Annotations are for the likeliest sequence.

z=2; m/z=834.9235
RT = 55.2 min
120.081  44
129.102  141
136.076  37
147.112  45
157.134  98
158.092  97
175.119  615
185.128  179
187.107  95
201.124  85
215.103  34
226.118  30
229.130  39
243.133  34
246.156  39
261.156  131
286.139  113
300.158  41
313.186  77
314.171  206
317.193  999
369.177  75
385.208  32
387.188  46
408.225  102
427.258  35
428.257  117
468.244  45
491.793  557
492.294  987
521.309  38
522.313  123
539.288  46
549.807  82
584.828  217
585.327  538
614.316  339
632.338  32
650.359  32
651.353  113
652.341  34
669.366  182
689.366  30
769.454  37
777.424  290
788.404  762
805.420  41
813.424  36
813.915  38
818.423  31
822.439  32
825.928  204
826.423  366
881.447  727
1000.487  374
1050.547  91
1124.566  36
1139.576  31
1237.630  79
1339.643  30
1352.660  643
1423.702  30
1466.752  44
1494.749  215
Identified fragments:
| m/z | ion |
|---|---|
| 175.119 | y1 |
| 246.156 | y2 |
| 317.193 | y3 |
| 788.404 | y7 |
| 1000.487 | y9 |
| 614.316 | y11++ |
| 185.128 | b2 |
| 313.186 | b3 |
| 669.366 | b6 |
| 881.447 | b8 |
| 1237.630 | b11 |
| 1352.660 | b12 |
| 1423.702 | b13 |
| 1494.749 | b14 |
| 158.092 | y1-NH3 |
| 229.130 | y2-NH3 |
| 1139.576 | y10-NH3 |
| 1339.643 | y12-NH3 |
| 651.353 | b6-H2O |
| 652.341 | b6-NH3 |
| 157.134 | a2 |
| 825.928 | prec-H2O++ |
| 826.423 | prec-NH3++ |
| 300.158 | LDA internal |
Likeliest peptide: LAQEARPDGWLDAAR (99%)
Explained intensity: 57%
Cleavages seen: 9 of 14
Protein match: Arginine biosynthesis bifunctional protein ArgJ (argJ, A0ABX6EEW3)
Protein positions: 142-156
Residues whose order the peaks leave open: L1-A2, A5-R6, P7-D8, G9-L11

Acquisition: Derived from Methylocystis hydrogenophila. Sample conditions: strain: SC2; material: cells. The enzyme used for digestion was trypsin. Data acquired on Q Exactive.